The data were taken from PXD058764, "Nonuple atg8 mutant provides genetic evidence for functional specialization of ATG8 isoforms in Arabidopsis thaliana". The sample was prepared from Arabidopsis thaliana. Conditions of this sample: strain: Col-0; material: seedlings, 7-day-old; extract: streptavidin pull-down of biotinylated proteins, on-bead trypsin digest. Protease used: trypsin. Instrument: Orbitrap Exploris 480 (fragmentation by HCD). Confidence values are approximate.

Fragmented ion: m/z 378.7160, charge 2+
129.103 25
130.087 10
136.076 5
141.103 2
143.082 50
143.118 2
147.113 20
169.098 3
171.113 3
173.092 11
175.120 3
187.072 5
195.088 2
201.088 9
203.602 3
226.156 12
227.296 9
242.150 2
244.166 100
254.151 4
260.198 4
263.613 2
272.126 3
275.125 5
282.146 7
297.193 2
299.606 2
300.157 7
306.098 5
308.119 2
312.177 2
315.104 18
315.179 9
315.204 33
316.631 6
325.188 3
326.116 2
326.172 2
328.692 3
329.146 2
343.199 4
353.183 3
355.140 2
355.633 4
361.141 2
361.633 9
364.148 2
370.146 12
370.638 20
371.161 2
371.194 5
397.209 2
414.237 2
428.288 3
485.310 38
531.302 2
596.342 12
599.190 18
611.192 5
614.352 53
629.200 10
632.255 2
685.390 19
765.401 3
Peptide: AAEGLAPK (prob. 99%)
Modifications: none; Monoisotopic mass: 755.4178 Da; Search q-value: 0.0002; Precursor neutral mass: 755.417 Da; Peptide ends: one end was not made by the enzyme
Marked peaks: 129.103: y(1)-H2O, 130.087: y(1)-NH3, 141.103: int AP-CO, 143.082: b(2), 143.118: int GL-CO, 147.113: y(1), 169.098: int AP, 171.113: int GL, 173.092: int AE-CO, 187.072: int EG, 201.088: int AE, 226.156: y(2)-H2O, 242.150: int GLA, 244.166: y(2), 272.126: b(3), 282.146: int EGL-H2O, 297.193: y(3)-H2O, 300.157: int EGL, 315.204: y(3), 329.146: b(4), 343.199: y(7)²⁺, 371.194: int AEGL, 428.288: y(4), 485.310: y(5), 596.342: y(6)-H2O, 614.352: y(6), 685.390: y(7)